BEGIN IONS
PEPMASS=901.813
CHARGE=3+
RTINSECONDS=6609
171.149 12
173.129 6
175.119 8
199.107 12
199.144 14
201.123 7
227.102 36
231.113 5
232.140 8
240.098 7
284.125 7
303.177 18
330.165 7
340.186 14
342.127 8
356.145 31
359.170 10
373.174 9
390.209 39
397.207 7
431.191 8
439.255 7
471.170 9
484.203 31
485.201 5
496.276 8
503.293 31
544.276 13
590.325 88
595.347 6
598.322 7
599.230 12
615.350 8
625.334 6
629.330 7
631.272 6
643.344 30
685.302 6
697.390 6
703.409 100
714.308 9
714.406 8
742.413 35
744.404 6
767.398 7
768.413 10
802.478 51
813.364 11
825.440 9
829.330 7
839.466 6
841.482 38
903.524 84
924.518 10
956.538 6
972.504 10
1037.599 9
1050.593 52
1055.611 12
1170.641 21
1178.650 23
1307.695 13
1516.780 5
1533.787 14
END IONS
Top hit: VVFGPELVTLDPEEQFTVLSLSAGR (confidence 99%)
Modifications: none; Molecular formula: C123H195N29O39; Matched intensity: 81%; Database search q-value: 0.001; Organism: Rattus norvegicus; Order taken from the database: F3-E6, T9-L10, P12-E13
Annotation:
171.149 a2
173.129 int. VT-CO
175.119 y1
199.107 int. PE-CO
199.144 b2
201.123 int. VT
227.102 int. PE
232.140 y2
284.125 int. GPE
303.177 y3
330.165 int. TLD
340.186 int. PEL
342.127 int. DPE
356.145 int. PEE
390.209 y4
397.207 int. GPEL
431.191 int. FGPE
439.255 int. PELV
471.170 int. DPEE
484.203 int. PEEQ
503.293 y5
590.325 y6
629.330 b6
631.272 int. PEEQF
703.409 y7
742.413 b7
767.398 y14++
802.478 y8
841.482 b8
903.524 y9
924.518 b9-H2O
972.504 y18-H2O++
1037.599 b10-H2O
1050.593 y10
1055.611 b10
1170.641 b11
1178.650 y11
1307.695 y12
1533.787 y14

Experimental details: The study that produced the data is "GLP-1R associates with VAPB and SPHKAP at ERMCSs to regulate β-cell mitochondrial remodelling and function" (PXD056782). Organism(s): Rattus norvegicus. Sample conditions: material: beta cell line (insulinoma cells); extract: anti-FLAG co-immunoprecipitate, on-bead tryptic digest. Digest: trypsin. Fragment spectra were generated by HCD and measured on Q Exactive.